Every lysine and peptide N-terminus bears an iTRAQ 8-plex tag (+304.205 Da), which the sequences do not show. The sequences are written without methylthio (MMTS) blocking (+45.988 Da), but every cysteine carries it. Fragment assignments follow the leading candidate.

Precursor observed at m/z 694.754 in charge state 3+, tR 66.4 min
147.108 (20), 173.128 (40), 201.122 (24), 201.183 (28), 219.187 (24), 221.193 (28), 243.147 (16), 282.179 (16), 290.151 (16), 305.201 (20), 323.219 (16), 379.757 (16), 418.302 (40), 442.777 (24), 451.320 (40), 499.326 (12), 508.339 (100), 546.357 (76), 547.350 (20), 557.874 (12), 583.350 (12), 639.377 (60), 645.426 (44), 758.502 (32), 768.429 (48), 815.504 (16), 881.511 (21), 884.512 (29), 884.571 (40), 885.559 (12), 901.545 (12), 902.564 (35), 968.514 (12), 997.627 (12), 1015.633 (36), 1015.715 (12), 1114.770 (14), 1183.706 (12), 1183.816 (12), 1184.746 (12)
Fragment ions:
m/z 451.320: y(1)
m/z 508.339: y(2)
m/z 639.377: y(3)
m/z 768.429: y(4)
m/z 881.511: y(5)
m/z 418.302: b(1)
m/z 546.357: b(2)
m/z 645.426: b(3)
m/z 758.502: b(4)
m/z 902.564: b(6)
m/z 1015.633: b(7)
m/z 997.627: b(7)-H2O
m/z 173.128: internal SL-CO
m/z 201.122: internal SL
Potential peptides:
* IQVLGSLVSLEMGK (firm)
Modified residues: only the fixed ones | Molecular formula: C79[13C]14H164N22[15N]2O26S | Theoretical neutral mass: 2081.2380 Da | Bond coverage: 11 of 13 | Protein match: Alpha-aminoadipic semialdehyde dehydrogenase (ALDH7A1, P49419) | Taxon: Homo sapiens | Measured neutral mass: 2081.240 Da | Residues the ladder does not order: G5-S6, V8-S9

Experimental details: Derived from Homo sapiens. Sample details: strain: Calu-3; material: cells. Proteins were digested with trypsin. Mass spectrometer: TripleTOF 5600.